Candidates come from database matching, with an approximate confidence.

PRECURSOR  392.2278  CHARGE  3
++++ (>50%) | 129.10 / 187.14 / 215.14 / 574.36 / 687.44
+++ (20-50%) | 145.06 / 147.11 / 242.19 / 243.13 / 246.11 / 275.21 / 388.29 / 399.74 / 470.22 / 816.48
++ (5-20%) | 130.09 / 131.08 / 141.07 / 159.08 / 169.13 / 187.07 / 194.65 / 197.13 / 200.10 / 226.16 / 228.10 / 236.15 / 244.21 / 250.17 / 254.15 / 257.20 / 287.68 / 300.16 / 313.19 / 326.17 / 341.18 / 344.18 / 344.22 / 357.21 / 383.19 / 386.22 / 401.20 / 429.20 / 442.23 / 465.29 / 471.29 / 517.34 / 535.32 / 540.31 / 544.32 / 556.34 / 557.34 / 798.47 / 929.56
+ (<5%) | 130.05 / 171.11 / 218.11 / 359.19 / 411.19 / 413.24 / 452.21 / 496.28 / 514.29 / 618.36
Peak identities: y1+ = 147.11; y2+ = 275.21; y3+ = 388.29; y3++ = 194.65; y4+ = 517.34; y5+ = 574.36; y5++ = 287.68; y6+ = 687.44; y6++ = 344.22; y7+ = 816.48; y8+ = 929.56; y8++ = 465.29; y10++ = 544.32; b2+ = 145.06; b3+ = 246.11; b4+ = 359.19; y1-H2O+ = 129.10; y1-NH3+ = 130.09; y2-H2O+ = 257.20; y4-H2O++ = 250.17; y5-H2O+ = 556.34; y7-H2O+ = 798.47; y7-H2O++ = 399.74; y10-H2O++ = 535.32; b3-H2O+ = 228.10; b4-H2O+ = 341.18; b5-H2O+ = 470.22; a3+ = 218.11; p-H2O+++ = 386.22; int GT-CO = 131.08; int GT-H2O = 141.07; int GT = 159.08; int IG = 171.11; int GE = 187.07; int TL-CO = 187.14; int TL-H2O = 197.13; int TL = 215.14; int LK = 242.19; int LE = 243.13; int EIG = 300.16; int TLE-H2O = 326.17; int TLE = 344.18; int GTLE = 401.20; int LEIG = 413.24; int EIGE = 429.20
Rank 1: SGTLEIGELKK
P(correct): 99%
Formula: C51H91N13O18 | Calculated monoisotopic mass: 1173.6605 Da | Mass error: +0.9 ppm | Backbone bonds with an ion: 10 of 10 | Species: Entamoeba histolytica | Measured neutral mass: 1173.662 Da | Stretches of unproven order: none

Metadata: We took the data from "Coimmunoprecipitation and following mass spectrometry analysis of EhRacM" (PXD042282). The sample under study is from Entamoeba histolytica HM-1:IMSS. Sample details: strain: HM-1:IMSS; material: trophozoites; genotype: empty vector (pEhEx-HA mock); treatment: DSP crosslinking; medium: BIS medium; extract: anti-HA co-immunoprecipitation eluate. Protein cleavage by trypsin. Measurements were performed with Orbitrap Fusion Lumos as the instrument.